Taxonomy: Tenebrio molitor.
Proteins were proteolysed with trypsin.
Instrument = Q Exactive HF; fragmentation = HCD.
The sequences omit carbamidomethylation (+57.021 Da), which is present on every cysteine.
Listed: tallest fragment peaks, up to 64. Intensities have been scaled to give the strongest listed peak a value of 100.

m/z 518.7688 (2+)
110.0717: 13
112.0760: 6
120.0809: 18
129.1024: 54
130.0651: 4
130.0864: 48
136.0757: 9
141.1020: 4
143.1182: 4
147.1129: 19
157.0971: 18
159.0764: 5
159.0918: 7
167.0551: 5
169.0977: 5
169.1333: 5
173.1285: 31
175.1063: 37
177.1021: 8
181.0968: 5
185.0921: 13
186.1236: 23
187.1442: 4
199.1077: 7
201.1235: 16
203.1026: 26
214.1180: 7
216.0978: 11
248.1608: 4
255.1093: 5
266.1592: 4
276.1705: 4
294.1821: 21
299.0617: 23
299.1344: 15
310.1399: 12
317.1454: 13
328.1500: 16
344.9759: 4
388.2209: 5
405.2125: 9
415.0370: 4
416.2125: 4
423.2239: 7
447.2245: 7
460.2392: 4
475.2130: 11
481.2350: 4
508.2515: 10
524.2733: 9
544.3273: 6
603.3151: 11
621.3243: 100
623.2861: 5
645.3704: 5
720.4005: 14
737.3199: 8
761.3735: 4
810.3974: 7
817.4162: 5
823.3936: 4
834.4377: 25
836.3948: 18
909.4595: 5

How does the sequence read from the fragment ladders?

The precursor ion at m/z 518.7688 carries charge 2+, so its neutral mass is 1035.523 Da.

y-ion series, C-terminus onward, starting at 19.018 (water plus a proton):
y1 147.1129: +128.0951 = K
y2 294.1821: +147.0692 = F
y3 423.2239: +129.0418 = E
y4 524.2733: +101.0494 = T
y5 621.3243: +97.0510 = P
y6 720.4005: +99.0762 = V
y7 834.4377: +114.0372 = N
From the last y ion to the intact peptide (MH+): 202.09 = tentatively A + M, or T + T, order unknown

With a proton (1.007) as the starting point, the b ladder from the N-terminus reads:
b2 203.1026: +202.0953 = tentatively A + M, or T + T, order unknown
b3 317.1454: +114.0428 = N
b4 416.2125: +99.0671 = V

Sequence with mass gaps: [gap 202.0953]NVPTEFK.

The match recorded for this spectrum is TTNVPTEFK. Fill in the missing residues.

TT accounts for the 202.0953 gap (calc. 202.095).
The whole peptide comes to 1035.524 Da, against 1035.523 measured.

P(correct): 99%
Explained peaks: y(1) +K 147.1129; y(2) +F 294.1821; y(3) +E 423.2239; y(4) +T 524.2733; y(5) +P 621.3243; y(6) +V 720.4005; y(7) +N 834.4377; b(2) +TT 203.1026; b(3) +N 317.1454; b(4) +V 416.2125; y(1)-H2O 129.1024; y(1)-NH3 130.0864; y(2)-H2O 276.1705; y(3)-H2O 405.2125; y(5)-H2O 603.3151; y(7)-NH3 817.4162; b(2)-H2O 185.0921; b(3)-H2O 299.1344; a(2) 175.1063; a(4) 388.2209; PT-H2O internal 181.0968; NV-CO internal 186.1236; PT internal 199.1077; NV internal 214.1180; TN internal 216.0978; PTE-H2O internal 310.1399; PTE internal 328.1500; immonium F 120.0809